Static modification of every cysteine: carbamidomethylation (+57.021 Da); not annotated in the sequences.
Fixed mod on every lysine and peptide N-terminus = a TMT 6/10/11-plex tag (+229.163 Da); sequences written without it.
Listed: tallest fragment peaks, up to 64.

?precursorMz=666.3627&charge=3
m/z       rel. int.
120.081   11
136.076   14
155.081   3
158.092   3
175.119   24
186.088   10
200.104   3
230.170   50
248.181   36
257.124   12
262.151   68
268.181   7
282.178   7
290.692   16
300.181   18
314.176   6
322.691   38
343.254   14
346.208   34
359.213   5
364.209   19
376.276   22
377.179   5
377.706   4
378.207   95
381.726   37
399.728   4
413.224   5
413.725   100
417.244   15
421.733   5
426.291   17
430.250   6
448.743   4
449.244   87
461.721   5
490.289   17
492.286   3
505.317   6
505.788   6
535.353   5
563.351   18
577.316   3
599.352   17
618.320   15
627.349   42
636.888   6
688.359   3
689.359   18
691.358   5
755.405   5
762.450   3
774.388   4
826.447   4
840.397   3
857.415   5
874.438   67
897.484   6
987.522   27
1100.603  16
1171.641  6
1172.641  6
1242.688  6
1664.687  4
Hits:
1) LM(ox)HQAALLGQALQDSR | firm
Share of listed intensity explained: 69%
Bond coverage: 13 of 15
Measured neutral mass: 1996.066 Da
Order not fixed by the main ion series: G9-Q10, L12-Q13
Peak identities:
y1 175.119
y2 262.151
y3 377.179
y5 618.320
y6 689.359
y8 874.438
y9 987.522
y10 1100.603
y11 1171.641
y12 1242.688
b1 343.254
b2 490.289
b3 627.349
b3++ 314.176
b4 755.405
b4++ 378.207
b5 826.447
b5++ 413.725
b6 897.484
b6++ 449.244
b7++ 505.788
y1-NH3 158.092
y8-NH3 857.415
y11-H2O++ 577.316
b2-CH4SO 426.291
b3-CH4SO 563.351
b5-CH4SO 762.450
a3 599.352
internal-GQ 186.088
internal-QA 200.104
internal-GQA 257.124
tag ion 230.170
y11 13C 1172.641

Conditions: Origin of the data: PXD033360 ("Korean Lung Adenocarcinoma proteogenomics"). Material from Homo sapiens was analysed. The sample: material: lung tissue; clinical group: never-smoker lung adenocarcinoma without EGFR or ALK alteration; extract: tryptic peptides, high-pH reversed-phase fraction, global proteome; fraction: 8. Proteins were subjected to digestion with trypsin. Mass spectrometer Q Exactive, fragmentation HCD.